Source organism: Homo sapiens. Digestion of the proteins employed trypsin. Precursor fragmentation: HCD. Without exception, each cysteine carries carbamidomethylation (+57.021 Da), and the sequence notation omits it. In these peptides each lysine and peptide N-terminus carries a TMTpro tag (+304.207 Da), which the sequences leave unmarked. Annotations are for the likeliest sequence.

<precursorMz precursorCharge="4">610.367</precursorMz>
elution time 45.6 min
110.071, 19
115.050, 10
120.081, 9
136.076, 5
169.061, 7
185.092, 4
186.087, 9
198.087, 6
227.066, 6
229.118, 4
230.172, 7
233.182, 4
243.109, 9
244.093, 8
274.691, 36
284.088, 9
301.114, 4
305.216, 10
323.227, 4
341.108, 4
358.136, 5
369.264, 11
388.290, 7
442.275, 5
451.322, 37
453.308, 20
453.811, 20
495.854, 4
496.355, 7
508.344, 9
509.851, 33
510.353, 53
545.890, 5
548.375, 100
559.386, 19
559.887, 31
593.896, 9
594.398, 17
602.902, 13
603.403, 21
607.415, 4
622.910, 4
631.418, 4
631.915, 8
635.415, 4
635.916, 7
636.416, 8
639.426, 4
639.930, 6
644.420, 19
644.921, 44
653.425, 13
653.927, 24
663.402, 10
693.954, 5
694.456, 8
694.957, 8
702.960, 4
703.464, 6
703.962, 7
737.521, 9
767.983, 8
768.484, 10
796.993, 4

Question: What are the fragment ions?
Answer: 548.375 (y2), 451.322 (y1), 274.691 (y2 2+), 509.851 (b4 2+), 453.811 (b3 2+ isotope), 453.308 (b3 2+), 559.386 (b5 2+), 644.420 (b7-H2O 2+), 602.902 (b6 2+), 653.425 (b7 2+), 369.264 (b1 2+), 663.402 (y3), 115.050 (internal-GG), 305.216 (intact tag), 593.896 (b6-H2O 2+), 186.087 (internal-GQ), 243.109 (internal-GGQ), 737.521 (b1), 244.093 (internal-QD), 703.962 (b8 2+ 2nd isotope), 703.464 (b8 2+ isotope), 358.136 (internal-GGQD), 693.954 (b8-H2O 2+), 229.118 (internal-VE), 301.114 (internal-GQD), 702.960 (b8 2+)

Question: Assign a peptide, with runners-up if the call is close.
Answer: KPALVSTVEGGQDPK [confident, 99%]